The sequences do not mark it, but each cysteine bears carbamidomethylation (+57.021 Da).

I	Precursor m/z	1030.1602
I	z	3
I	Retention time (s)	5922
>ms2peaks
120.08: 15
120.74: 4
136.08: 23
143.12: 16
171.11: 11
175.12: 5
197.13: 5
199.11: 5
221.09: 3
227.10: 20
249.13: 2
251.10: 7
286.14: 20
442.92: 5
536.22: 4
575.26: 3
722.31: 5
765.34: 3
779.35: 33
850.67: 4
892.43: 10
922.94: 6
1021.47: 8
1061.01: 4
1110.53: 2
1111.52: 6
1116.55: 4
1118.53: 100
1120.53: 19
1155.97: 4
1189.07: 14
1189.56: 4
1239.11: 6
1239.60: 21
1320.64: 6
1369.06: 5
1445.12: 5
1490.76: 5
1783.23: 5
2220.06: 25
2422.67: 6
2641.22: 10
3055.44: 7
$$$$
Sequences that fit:
  GLDYYTGVVFETFLTELPEIGSVCSGGR with a sodium ion in place of a proton (+21.982 Da); the site is not settled (very likely)
Protein: Histidine--tRNA ligase (hisS, A0AAE6M688) | Measured neutral mass: 3087.459 Da
Peak identities:
m/z 175.12: y1
m/z 536.22: y5
m/z 722.31: y7
m/z 779.35: y8
m/z 892.43: y9
m/z 1021.47: y10
m/z 1118.53: y11
m/z 922.94: y17^2+
m/z 1061.01: y19^2+
m/z 2220.06: y20
m/z 1110.53: y20^2+
m/z 1239.11: y23^2+
m/z 1320.64: y24^2+
m/z 171.11: b2
m/z 286.14: b3
m/z 143.12: a2
m/z 199.11: int. PE-CO
m/z 227.10: int. PE
m/z 249.13: int. TF
m/z 120.08: imm(F)
m/z 136.08: imm(Y)

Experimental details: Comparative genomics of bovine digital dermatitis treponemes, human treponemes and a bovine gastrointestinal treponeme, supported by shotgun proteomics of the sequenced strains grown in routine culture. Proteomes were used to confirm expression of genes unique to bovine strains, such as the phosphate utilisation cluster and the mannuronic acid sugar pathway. Protein cleavage by trypsin. Note that the instrument was Q Exactive.